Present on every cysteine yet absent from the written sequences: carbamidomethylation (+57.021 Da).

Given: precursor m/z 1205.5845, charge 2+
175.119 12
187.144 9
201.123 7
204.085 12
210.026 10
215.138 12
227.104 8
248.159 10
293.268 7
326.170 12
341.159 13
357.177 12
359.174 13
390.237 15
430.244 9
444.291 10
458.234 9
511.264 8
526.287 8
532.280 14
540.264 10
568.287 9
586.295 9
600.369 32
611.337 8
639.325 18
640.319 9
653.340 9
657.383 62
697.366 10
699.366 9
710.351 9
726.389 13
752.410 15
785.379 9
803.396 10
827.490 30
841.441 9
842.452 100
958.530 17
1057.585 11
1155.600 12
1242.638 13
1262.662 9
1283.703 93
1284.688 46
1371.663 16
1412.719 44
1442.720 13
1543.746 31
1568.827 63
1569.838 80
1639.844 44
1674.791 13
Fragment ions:
m/z 842.452: y7
m/z 1543.746: y14
m/z 1371.663: y12
m/z 1442.720: y13
m/z 1674.791: y15
m/z 1242.638: y11
m/z 175.119: y1
m/z 1155.600: y10
m/z 444.291: y4
ID: AVTTTDFMTAESAEIPWDVIGR
Certainty: good, 90%
Modified residues: none; Error: +0.9 ppm; Explained intensity: 20%; Bonds covered: 9 of 21; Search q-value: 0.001; Residues whose order the peaks leave open: A1-F7, A13-I15, P16-D18, V19-G21

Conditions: Proteolysis: trypsin. Measured on Q Exactive HF.